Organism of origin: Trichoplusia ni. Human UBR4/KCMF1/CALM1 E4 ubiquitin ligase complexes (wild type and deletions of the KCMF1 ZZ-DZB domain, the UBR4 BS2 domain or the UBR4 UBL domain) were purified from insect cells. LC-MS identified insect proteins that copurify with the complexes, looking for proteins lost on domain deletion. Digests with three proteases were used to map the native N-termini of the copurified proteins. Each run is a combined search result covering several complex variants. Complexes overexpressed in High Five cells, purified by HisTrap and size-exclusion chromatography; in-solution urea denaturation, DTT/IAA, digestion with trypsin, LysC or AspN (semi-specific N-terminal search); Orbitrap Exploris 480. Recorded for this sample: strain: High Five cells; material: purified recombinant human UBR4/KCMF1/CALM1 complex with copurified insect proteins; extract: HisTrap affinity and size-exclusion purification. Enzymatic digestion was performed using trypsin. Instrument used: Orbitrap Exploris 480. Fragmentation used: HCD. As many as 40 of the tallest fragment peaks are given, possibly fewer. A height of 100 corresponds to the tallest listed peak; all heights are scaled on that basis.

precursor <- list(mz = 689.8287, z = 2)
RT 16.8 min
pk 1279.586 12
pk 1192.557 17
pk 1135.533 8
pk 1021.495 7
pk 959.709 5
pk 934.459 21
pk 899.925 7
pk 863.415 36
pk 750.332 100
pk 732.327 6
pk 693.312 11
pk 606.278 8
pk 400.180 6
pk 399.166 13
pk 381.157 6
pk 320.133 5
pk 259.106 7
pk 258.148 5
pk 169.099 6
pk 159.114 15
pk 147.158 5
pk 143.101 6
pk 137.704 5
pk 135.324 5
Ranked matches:
  VSGGGSAIGSGGSEEK (near certain, 99%)
Modified residues: none; Elemental formula: C54H91N17O25; Calculated monoisotopic mass: 1377.6372 Da; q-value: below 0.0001
Ions assigned:
ion	m/z
y8	750.332
y9	863.415
y10	934.459
y14	1192.557
a2	159.114
y15	1279.586
y7	693.312
y6	606.278
y13	1135.533
int. SGGG	259.106
y11	1021.495
y8-H2O	732.327
b2-H2O	169.099
y2-H2O	258.148